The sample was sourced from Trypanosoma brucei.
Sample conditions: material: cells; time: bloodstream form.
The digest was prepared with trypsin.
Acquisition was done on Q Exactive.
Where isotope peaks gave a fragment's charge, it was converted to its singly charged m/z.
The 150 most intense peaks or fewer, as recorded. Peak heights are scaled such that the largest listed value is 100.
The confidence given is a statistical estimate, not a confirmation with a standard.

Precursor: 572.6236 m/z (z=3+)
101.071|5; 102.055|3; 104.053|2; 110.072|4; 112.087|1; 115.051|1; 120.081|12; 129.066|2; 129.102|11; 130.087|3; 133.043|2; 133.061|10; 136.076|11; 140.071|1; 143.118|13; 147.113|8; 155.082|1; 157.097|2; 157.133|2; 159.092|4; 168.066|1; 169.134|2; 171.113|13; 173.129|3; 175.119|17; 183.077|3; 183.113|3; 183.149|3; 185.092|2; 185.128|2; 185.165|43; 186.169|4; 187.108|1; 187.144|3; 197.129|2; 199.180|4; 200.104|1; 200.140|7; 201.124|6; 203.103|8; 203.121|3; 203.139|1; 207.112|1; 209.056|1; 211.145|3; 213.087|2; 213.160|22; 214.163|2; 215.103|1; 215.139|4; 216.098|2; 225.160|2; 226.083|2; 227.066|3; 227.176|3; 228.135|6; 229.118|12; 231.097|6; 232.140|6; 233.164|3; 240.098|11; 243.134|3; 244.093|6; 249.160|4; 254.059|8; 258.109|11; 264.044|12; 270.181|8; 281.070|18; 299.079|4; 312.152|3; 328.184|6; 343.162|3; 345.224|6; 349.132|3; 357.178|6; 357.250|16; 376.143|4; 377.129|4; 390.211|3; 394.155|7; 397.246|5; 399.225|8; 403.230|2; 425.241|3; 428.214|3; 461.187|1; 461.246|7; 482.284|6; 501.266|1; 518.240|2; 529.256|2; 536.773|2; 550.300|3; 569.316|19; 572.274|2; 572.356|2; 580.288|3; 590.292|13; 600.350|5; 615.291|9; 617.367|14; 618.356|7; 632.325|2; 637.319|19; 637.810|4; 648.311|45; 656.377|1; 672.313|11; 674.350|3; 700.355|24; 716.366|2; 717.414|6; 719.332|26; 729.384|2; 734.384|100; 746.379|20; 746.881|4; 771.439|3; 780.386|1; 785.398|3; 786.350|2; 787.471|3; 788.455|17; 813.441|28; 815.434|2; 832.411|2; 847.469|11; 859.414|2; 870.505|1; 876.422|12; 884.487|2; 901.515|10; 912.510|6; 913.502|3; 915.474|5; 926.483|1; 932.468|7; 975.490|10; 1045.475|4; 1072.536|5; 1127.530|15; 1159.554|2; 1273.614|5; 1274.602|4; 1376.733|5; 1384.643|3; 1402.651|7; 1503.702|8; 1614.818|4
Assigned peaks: 175.12 = y1+; 232.14 = y2+; 345.22 = y3+; 482.28 = y4+; 569.32 = y5+; 700.36 = y6+; 813.44 = y7+; 912.51 = y8+; 1072.54 = y9+; 536.77 = y9++; 580.29 = y10++; 1273.61 = y12+; 1402.65 = y13+; 1503.70 = y14+; 213.16 = b2+; 1384.64 = y13-H2O+; 425.24 = b4-H2O+; 786.35 = b8-H2O+; 185.17 = a2+; 226.08 = internal EGG-H2O; 244.09 = internal EGG; 102.06 = imm E; 104.05 = imm M; 110.07 = imm H; 112.09 = imm R-NH3; 133.04 = imm C(cam); 186.17 = a2+ isotope; 214.16 = b2+ isotope
Leading candidate: VLTEGGSC[Carbamidomethyl]VLMSHLGR, probability 0.99
Mods: carbamidomethylation on C8
Formula: C71H122N22O23S2
Theoretical neutral mass: 1714.8495 Da
Bond coverage: 13 of 15
Order not shown by the fragments: V1-L2